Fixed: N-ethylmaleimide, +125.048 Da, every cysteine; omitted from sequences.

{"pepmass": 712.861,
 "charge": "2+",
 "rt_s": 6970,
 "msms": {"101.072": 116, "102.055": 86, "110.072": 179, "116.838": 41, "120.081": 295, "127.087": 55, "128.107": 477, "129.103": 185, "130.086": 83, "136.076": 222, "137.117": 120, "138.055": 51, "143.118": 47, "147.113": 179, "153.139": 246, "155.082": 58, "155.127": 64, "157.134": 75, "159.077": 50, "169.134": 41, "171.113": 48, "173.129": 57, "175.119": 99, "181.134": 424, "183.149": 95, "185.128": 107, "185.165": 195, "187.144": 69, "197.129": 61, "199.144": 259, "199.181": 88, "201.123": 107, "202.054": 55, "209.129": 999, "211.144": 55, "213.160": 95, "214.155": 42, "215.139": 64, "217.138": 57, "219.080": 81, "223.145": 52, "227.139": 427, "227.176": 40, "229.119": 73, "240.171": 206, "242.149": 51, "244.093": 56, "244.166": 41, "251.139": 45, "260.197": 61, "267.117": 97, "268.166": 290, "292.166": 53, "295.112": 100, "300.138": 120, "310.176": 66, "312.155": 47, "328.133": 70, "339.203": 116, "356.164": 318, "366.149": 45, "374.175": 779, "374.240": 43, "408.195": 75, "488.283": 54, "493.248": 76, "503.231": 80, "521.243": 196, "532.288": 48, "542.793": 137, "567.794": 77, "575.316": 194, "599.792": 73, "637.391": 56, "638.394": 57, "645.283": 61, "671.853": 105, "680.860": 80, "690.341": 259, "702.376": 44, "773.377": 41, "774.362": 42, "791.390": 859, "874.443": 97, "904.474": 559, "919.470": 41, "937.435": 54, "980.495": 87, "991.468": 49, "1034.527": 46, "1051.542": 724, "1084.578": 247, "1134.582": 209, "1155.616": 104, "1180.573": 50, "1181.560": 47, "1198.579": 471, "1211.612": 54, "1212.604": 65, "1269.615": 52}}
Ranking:
  [+42.0106]-LAM[+15.9949]FLTDSNNIK (confidence 70%)
Interpreted peaks:
m/z 147.11: y1 +K
m/z 260.20: y2 +I
m/z 374.24: y3 +N
m/z 488.28: y4 +N
m/z 575.32: y5 +S
m/z 690.34: y6 +D
m/z 791.39: y7 +T
m/z 904.47: y8 +L
m/z 1051.54: y9 +F
m/z 1198.58: y10 +M[+15.9949]
m/z 599.79: y10++
m/z 1269.62: y11 +A
m/z 227.14: b2 +[+42.0106]-LA
m/z 374.18: b3 +M[+15.9949]
m/z 521.24: b4 +F
m/z 937.44: b8
m/z 129.10: y1-H2O
m/z 130.09: y1-NH3
m/z 773.38: y7-H2O
m/z 774.36: y7-NH3
m/z 1134.58: y10-CH4SO
m/z 1180.57: y10-H2O
m/z 1181.56: y10-NH3
m/z 567.79: y10-CH4SO++
m/z 209.13: b2-H2O
m/z 310.18: b3-CH4SO
m/z 356.16: b3-H2O
m/z 503.23: b4-H2O
m/z 128.11: a1
m/z 199.14: a2
m/z 493.25: a4
m/z 680.86: precursor-CH4SO++
m/z 187.14: internal-LT-CO
m/z 197.13: internal-LT-H2O
m/z 215.14: internal-LT
m/z 219.08: internal-AM[+15.9949]
m/z 267.12: internal-M[+15.9949]F-CO
m/z 295.11: internal-M[+15.9949]F
m/z 366.15: internal-AM[+15.9949]F
m/z 408.20: internal-M[+15.9949]FL
m/z 120.08: Imm-F

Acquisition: The biological source of the sample is Drosophila melanogaster. S2R+ cells depleted by dsRNA over 6 days, MG132 for 6 h before RIPA lysis; SILAC heavy/light lysates mixed 1:1, in-gel trypsin digestion, C18 StageTips; LC-MS/MS on Q Exactive Plus, MaxQuant quantification. Sample conditions: strain: S2R+; material: cells; silac mix: Hakai knockdown (heavy) vs lacZ control knockdown (light), forward. The proteins underwent trypsin digestion. Fragment spectra were generated by HCD and measured on Q Exactive Plus.